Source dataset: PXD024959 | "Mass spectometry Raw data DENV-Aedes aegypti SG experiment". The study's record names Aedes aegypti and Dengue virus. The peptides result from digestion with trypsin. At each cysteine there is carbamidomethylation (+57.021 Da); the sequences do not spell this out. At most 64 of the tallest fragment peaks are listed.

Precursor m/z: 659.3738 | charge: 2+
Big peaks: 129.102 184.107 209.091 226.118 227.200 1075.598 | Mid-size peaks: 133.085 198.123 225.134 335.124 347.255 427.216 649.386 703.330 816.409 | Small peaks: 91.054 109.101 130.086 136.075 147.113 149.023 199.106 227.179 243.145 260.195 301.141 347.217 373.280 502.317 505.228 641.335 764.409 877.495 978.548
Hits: {"NKPTLDFELIK": 0.99}
Modified residues: none
Molecular formula: C61H100N14O18
Monoisotopic mass: 1316.7340 Da
Mass error: -0.7 ppm
Explained intensity: 55%
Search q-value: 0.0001
Precursor neutral mass: 1316.733 Da
Order taken from the database: N1-K2
Labelled peaks: 129.10 (y1-H2O); 1075.60 (y9); 226.12 (b2-NH3); 816.41 (b7); 427.22 (internal-PTLD); 703.33 (internal-PTLDFE); 649.39 (y5); 225.13 (b2-H2O); 243.15 (b2); 147.11 (y1); 978.55 (y8); 505.23 (internal-LDFE); 877.50 (y7); 130.09 (y1-NH3); 373.28 (y3); 764.41 (y6); 260.20 (y2); 502.32 (y4)